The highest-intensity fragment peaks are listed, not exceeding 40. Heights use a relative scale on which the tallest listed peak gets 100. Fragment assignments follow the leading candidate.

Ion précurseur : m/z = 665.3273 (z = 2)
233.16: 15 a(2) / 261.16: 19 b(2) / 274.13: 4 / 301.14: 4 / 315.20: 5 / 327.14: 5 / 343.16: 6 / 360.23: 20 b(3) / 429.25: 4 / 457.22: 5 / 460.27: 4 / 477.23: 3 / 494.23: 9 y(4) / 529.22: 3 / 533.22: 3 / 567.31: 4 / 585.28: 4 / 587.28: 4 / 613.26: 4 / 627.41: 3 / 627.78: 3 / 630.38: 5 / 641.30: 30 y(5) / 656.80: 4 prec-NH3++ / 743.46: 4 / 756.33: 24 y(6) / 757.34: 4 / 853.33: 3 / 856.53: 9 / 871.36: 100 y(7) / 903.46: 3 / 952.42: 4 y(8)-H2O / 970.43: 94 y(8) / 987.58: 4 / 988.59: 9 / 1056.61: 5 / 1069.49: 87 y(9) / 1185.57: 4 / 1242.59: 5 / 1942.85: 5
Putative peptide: FLVVDDFSTMR [0.99]
PTMs: none
Elemental formula: C60H92N14O18S
Theoretical neutral mass: 1328.6435 Da
Intensity explained: 76%
Bonds covered: 6 of 10
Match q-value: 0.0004
Observed mass: 1328.640 Da

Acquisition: Proteins were subjected to digestion with trypsin. Tandem mass spectra were obtained on timsTOF Pro.